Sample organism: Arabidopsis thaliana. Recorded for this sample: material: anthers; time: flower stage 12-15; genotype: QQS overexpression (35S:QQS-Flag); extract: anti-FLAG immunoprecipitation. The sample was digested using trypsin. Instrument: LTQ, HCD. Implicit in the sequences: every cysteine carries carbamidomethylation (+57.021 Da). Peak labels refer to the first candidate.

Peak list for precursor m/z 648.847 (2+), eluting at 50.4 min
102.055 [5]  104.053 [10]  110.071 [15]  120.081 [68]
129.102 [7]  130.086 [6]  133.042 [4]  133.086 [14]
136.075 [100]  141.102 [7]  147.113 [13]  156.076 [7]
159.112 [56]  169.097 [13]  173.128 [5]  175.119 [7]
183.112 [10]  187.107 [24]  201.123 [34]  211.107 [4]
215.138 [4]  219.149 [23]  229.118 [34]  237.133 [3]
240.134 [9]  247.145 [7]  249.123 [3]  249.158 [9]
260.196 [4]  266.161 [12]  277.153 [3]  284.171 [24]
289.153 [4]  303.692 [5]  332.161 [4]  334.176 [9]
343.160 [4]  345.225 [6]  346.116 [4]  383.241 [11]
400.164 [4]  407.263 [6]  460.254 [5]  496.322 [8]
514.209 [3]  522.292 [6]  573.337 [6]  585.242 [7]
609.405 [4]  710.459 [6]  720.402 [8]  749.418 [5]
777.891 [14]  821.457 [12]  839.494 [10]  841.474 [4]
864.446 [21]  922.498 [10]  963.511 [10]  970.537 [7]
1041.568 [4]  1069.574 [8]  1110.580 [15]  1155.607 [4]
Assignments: 147.11 y1 +K, 260.20 y2 +L, 407.26 y3 +F, 522.29 y4 +D, 749.42 y6 +NI, 864.45 y7 +D, 963.51 y8 +V, 1110.58 y9 +F, 187.11 b2 +SV, 334.18 b3 +F, 129.10 y1-H2O, 130.09 y1-NH3, 169.10 b2-H2O, 159.11 a2, 343.16 DNI internal, 120.08 F immonium
Candidate sequences:
* SVFVDNIDFLK, 99%
Chemical formula: C61H93N13O18
Matched intensity: 34%
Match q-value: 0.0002
Further peaks fit a co-eluting peptide: LDYPAACNAMETLLVHK, 3+, precursor 649.32. Ions: 229.12 b2, 284.17 y2, 383.24 y3, 496.32 y4, 609.41 y5, 710.46 y6, 839.49 y7, 970.54 y8, 1041.57 y9